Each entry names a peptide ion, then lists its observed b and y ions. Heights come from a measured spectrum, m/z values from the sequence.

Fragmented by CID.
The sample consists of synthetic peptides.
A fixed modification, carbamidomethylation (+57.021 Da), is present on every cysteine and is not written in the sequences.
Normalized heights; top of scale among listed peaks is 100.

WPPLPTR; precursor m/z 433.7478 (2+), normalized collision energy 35
692.377, 1 (b6)
680.409, 4 (y6)
591.329, 1 (b5)
583.356, 100 (y5)
494.276, 2 (b4)
486.303, 1 (y4)
381.192, 1 (b3)
373.219, 6 (y3)
340.708, 28 (y6^2+)
292.182, 13 (y5^2+)
284.139, 37 (b2)
276.167, 1 (y2)
175.119, 1 (y1)

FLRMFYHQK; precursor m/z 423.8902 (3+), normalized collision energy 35
995.492, 2 (b7)
858.433, 7 (b6)
853.403, 1 (y6)
722.362, 4 (y5)
695.370, 14 (b5)
575.294, 25 (y4)
562.279, 100 (b8^2+)
561.797, 100 (y8^2+)
548.301, 14 (b4)
505.255, 45 (y7^2+)
498.250, 32 (b7^2+)
429.720, 3 (b6^2+)
417.261, 61 (b3)
412.230, 80 (y3)
361.685, 9 (y5^2+)
348.189, 8 (b5^2+)
288.150, 11 (y4^2+)
275.171, 12 (y2)
261.160, 9 (b2)
209.134, 6 (b3^2+)
206.619, 5 (y3^2+)
147.113, 14 (y1)
138.089, 1 (y2^2+)

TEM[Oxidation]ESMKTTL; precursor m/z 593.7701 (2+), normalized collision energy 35
1085.485, 1 (y9)
1055.438, 36 (b9)
956.443, 100 (y8)
954.391, 67 (b8)
853.343, 30 (b7)
809.407, 56 (y7)
725.248, 47 (b6)
680.365, 61 (y6)
594.208, 1 (b5)
543.246, 18 (y9^2+)
528.223, 85 (b9^2+)
507.176, 27 (b4)
478.725, 100 (y8^2+)
477.699, 16 (b8^2+)
462.292, 79 (y4)
427.175, 5 (b7^2+)
405.207, 9 (y7^2+)
378.133, 13 (b3)
334.197, 15 (y3)
297.170, 1 (y5^2+)
233.150, 33 (y2)
231.098, 32 (b2)

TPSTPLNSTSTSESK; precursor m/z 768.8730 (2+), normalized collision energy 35
1435.691, 1 (y14)
1390.633, 1 (b14)
1338.638, 10 (y13)
1303.601, 5 (b13)
1251.606, 8 (y12)
1174.559, 1 (b12)
1150.559, 100 (y11)
1087.527, 1 (b11)
1053.506, 4 (y10)
986.479, 1 (b10)
940.422, 13 (y9)
899.447, 1 (b9)
826.379, 11 (y8)
798.399, 1 (b8)
739.347, 7 (y7)
718.349, 11 (y14^2+)
711.367, 2 (b7)
669.823, 2 (y13^2+)
638.299, 8 (y6)
626.307, 6 (y12^2+)
597.324, 2 (b6)
575.783, 30 (y11^2+)
551.267, 2 (y5)
527.257, 1 (y10^2+)
450.219, 2 (y4)
413.693, 1 (y8^2+)
387.187, 9 (b4)
370.177, 1 (y7^2+)
363.187, 1 (y3)
286.140, 1 (b3)
234.145, 1 (y2)